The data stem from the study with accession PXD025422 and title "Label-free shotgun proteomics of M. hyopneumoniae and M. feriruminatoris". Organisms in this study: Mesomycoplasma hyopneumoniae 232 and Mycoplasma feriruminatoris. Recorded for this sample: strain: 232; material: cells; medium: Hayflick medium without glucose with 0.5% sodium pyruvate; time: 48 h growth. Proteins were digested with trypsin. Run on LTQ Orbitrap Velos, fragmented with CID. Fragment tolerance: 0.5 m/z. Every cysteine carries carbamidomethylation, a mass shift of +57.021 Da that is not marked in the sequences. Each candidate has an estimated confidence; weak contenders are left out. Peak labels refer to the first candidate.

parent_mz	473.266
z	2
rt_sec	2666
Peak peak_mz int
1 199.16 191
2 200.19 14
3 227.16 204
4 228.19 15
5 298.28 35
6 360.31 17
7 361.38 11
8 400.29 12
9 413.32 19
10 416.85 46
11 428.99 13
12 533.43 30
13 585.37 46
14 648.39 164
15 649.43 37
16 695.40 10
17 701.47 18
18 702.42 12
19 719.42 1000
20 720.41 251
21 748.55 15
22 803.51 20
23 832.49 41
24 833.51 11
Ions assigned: 533.43 y5 | 648.39 y6 +N[Deamidated] | 719.42 y7 +A | 832.49 y8 +L | 416.85 y8(2+) | 227.16 b2 +LL | 298.28 b3 +A | 413.32 b4 +N[Deamidated] | 585.37 b6 +GD | 199.16 a2 | 649.43 y6+i | 720.41 y7+i | 833.51 y8+i
Candidates, best first:
1) LLAN[Deamidated]GDLTK | 0.99
PTMs: deamidation on N4 | Share of listed intensity explained: 93% | Cleavages seen: 5 of 8 | Organism: Mesomycoplasma hyopneumoniae | Order taken from the database: G5-D6, L7-K9